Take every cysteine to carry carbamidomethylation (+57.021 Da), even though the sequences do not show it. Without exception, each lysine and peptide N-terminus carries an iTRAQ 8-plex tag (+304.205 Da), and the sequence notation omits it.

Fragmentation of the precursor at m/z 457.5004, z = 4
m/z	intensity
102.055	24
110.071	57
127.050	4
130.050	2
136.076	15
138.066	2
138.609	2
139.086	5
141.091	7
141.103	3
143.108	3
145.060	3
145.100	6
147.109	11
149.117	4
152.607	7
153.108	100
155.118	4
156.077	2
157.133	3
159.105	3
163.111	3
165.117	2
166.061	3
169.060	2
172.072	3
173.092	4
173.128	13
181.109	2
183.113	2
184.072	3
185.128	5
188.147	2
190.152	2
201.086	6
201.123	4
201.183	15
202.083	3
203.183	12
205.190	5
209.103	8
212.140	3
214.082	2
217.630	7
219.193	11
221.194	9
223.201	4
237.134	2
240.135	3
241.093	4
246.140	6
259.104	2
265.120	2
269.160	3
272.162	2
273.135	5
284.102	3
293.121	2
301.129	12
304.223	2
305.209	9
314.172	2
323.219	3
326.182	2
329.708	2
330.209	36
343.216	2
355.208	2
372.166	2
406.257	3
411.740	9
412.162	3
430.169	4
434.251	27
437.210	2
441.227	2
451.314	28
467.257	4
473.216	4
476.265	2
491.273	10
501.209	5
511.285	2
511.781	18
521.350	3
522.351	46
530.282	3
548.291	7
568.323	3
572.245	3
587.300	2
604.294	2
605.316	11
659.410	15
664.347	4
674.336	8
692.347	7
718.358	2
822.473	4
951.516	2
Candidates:
1. EGGGSLAEYHAK [0.99]
Modified residues: only the fixed ones
Cleavages seen: 11 of 11
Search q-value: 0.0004
Observed mass: 1825.972 Da
Explained peaks: 102.055 [E immonium], 110.071 [H immonium], 127.050 [int(GS-H2O)], 136.076 [Y immonium], 145.060 [int(GS)], 157.133 [int(LA-CO)], 172.072 [int(GGG)], 173.092 [int(AE-CO)], 173.128 [int(SL-CO)], 181.109 [int(HA-CO)], 183.113 [int(SL-H2O)], 185.128 [int(LA)], 201.086 [int(AE)], 201.123 [int(SL)], 209.103 [int(HA)], 259.104 [int(GGGS)], 273.135 [int(YH-CO)], 301.129 [int(YH)], 305.209 [whole tag], 330.209 [y3 2+], 372.166 [int(YHA)], 406.257 [a1], 411.740 [y4 2+], 412.162 [int(EYH-H2O)], 430.169 [int(EYH)], 434.251 [b1], 451.314 [y1], 467.257 [y5-H2O 2+], 476.265 [y5 2+], 491.273 [b2], 501.209 [int(AEYH)], 511.781 [y6 2+], 522.351 [y2], 530.282 [b3-H2O], 548.291 [b3], 568.323 [y7 2+], 587.300 [b4-H2O], 605.316 [b4], 659.410 [y3], 674.336 [b5-H2O], 692.347 [b5], 822.473 [y4], 951.516 [y5]

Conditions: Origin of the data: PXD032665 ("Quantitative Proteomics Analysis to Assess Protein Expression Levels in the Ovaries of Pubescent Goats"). Species sampled: Capra hircus. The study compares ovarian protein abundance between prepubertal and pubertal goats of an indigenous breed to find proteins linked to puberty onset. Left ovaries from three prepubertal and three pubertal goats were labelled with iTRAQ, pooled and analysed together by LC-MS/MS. The sample: strain: Anhui white goat; material: ovary; itraq mix: prepubertal and pubertal ovaries. The sample was digested using trypsin. These spectra were measured on Q Exactive HF.